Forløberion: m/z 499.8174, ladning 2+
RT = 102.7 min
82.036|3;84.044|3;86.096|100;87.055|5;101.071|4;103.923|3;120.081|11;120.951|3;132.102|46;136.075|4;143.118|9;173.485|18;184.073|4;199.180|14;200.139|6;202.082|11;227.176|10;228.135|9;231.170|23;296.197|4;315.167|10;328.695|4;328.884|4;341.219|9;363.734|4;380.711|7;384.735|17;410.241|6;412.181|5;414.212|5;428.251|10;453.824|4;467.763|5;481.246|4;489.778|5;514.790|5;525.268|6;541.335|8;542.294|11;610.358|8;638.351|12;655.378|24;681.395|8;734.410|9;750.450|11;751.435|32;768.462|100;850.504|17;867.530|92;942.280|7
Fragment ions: 86.096 immonium L/I, 768.462 b7, 867.530 b8, 132.102 y1, 751.435 b7-NH3, 655.378 b6, 231.170 y2, 850.504 b8-NH3, 199.180 a2, 638.351 b6-NH3, 750.450 b7-H2O, 202.082 internal SN, 227.176 b2, 315.167 internal LSN, 428.251 b4, 341.219 internal LNI, 228.135 internal NL, 541.335 b5, 410.241 b4-H2O, 200.139 internal NL-CO, 87.055 immonium N, 296.197 b3-H2O, 184.073 internal SN-H2O
Top hit: LLSNLNIVL
Match probability: 0.99
Other candidates: none close
Calculated monoisotopic mass: 997.6172 Da
Mass error: +3.1 ppm
Share of listed intensity explained: 76%
Bonds covered: 6 of 8
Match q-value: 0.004
Protein: Protein ELYS (AHCTF1, Q8WYP5)
Protein positions: 627-635
Taxon: Homo sapiens
Neutral mass: 997.620 Da
Residues the ladder does not order: S3-N4

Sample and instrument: Sample organism: Homo sapiens. Recorded for this sample: run type: fraction series; strain: SK-N-MC expressing HLA-A*02:01; material: cells; health: Ewing sarcoma; treatment: untreated; extract: HLA class I peptides (bb7.2 immunoprecipitation); fraction: 6. Prep note: protease digestion skipped. Instrument | Orbitrap Fusion.